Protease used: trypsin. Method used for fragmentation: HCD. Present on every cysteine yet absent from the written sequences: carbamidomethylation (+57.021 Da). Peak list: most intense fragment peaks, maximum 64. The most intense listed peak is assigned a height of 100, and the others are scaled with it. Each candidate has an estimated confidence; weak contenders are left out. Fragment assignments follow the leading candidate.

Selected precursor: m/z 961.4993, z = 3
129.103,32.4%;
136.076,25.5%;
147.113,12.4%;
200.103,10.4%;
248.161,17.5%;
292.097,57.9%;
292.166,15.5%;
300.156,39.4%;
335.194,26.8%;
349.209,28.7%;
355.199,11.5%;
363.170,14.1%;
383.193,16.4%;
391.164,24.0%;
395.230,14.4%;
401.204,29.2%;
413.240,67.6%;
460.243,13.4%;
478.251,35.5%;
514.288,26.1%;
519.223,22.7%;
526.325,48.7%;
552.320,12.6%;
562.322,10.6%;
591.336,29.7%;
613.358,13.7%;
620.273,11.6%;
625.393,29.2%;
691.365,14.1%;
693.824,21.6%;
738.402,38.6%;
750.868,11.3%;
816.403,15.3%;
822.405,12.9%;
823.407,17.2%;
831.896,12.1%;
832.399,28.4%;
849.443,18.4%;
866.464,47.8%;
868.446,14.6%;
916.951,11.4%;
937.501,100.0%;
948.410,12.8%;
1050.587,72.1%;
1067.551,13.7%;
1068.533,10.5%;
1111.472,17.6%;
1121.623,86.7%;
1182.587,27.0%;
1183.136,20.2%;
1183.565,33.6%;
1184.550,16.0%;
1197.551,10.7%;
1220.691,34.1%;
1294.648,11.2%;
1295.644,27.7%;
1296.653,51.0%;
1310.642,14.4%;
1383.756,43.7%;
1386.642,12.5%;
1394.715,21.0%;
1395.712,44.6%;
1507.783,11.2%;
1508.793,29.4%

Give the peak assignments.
{"y1 +K": 147.113, "y2 +T": 248.161, "y3 +T": 349.209, "y4 +E": 478.251, "y5 +I": 591.336, "y6 +F": 738.402, "y7 +Q": 866.464, "y8 +A": 937.501, "y9 +I": 1050.587, "y10 +A": 1121.623, "y11 +V": 1220.691, "y12 +Y": 1383.756, "b3 +SGM[+15.9949]": 292.097, "b4 +V": 391.164, "b5 +Q": 519.223, "b6 +T": 620.273, "b9 +EAQ": 948.410, "b10 +Y": 1111.472, "b12 +KF": 1386.642, "b12++": 693.824, "b14++ +IY": 831.896, "b16++ +VA": 916.951, "y1-H2O": 129.103, "y4-H2O": 460.243, "y7-NH3": 849.443, "a4": 363.170, "AQ internal": 200.103, "YK internal": 292.166, "YKFI internal": 552.320, "immonium Y": 136.076}

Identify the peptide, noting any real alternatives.
SGM[+15.9949]VQTEAQYKFIYVAIAQFIETTK, probability 0.99

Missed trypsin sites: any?
Cleavage was missed after K11, for a total of 1.